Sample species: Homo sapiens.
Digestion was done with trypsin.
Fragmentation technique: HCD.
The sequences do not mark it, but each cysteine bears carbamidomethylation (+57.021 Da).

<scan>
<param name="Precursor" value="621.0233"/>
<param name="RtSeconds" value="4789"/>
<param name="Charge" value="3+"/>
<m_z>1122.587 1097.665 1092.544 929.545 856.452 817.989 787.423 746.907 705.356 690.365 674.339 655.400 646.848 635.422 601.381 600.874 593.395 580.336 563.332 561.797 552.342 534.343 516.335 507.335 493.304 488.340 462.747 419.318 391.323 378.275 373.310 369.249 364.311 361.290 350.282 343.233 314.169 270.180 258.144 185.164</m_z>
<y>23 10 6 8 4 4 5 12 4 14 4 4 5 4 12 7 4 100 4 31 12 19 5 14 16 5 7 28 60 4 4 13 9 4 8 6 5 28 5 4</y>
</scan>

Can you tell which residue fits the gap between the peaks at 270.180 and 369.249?
They sit 99.069 apart, and that matches valine (V) (residue mass 99.068).

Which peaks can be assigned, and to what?
internal ISG = 258.144; b2 = 270.180; b3 = 369.249; y8^2 = 462.747; y10^2 = 561.797; y12^2 = 646.848; y6 = 674.339; y13^2 = 690.365; y14^2 = 746.907; y7 = 787.423; y10 = 1122.587

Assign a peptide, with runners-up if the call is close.
[Carbamyl]-LLVISGIPTHLDEGVVR (firm)